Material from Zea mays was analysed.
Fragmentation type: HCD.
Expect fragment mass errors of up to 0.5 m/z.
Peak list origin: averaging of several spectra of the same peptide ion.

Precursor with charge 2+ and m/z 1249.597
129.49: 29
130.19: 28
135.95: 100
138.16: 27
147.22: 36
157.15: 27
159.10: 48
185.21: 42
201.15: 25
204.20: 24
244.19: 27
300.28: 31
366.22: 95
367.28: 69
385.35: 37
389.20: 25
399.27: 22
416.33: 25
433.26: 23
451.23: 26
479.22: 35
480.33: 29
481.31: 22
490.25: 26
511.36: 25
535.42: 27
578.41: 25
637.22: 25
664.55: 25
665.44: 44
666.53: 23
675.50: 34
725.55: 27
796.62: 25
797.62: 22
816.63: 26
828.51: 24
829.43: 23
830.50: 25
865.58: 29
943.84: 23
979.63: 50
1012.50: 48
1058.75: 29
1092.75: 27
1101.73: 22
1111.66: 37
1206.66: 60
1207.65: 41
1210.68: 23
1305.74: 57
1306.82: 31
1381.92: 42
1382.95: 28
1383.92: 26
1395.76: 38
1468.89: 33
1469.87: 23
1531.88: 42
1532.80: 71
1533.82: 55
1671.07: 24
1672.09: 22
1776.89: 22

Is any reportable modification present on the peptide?
No, none to report.

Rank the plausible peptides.
- SDYLWYTTYVNINSNEQFLK: firm, 99%

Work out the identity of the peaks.
| m/z | ion |
|---|---|
| 366.22 | b3 |
| 1206.66 | y10 |
| 1305.74 | y11 |
| 979.63 | y8 |
| 159.10 | imm. W |
| 1012.50 | b8-H2O |
| 665.44 | b5 |
| 185.21 | b2-H2O |
| 1207.65 | y10 13C |
| 147.22 | y1 |
| 479.22 | b4 |
| 1468.89 | y12 |
| 1306.82 | y11 13C |
| 865.58 | y7 |
| 130.19 | y1-NH3 |
| 535.42 | y4 |
| 1092.75 | y9 |
| 451.23 | a4 |
| 664.55 | y5 |
| 1671.07 | y14 |
| 828.51 | b6 |
| 1469.87 | y12 13C |
| 666.53 | b5 13C |
| 1672.09 | y14 13C |